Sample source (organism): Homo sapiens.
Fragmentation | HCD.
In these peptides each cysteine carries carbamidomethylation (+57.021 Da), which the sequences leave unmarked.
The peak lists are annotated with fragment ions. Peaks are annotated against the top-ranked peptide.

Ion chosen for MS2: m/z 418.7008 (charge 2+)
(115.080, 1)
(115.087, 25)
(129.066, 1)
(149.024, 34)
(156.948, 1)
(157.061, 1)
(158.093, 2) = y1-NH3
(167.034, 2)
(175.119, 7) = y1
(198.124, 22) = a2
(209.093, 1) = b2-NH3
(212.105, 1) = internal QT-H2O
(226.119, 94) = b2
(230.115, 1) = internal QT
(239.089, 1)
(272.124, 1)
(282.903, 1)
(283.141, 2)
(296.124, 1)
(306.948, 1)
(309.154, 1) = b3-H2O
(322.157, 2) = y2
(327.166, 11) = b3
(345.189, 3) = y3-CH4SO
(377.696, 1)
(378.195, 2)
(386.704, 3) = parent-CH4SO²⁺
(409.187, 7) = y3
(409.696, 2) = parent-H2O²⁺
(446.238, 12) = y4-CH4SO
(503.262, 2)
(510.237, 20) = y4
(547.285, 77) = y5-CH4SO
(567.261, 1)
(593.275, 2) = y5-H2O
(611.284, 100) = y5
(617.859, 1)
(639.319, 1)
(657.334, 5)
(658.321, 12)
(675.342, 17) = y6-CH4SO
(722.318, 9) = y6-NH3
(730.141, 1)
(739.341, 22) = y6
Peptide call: PQTTSM[Oxidation]R (near certain)
Chemical formula: C32H57N11O13S | Calculated monoisotopic mass: 835.3858 Da | Matched intensity: 81% | Organism: Homo sapiens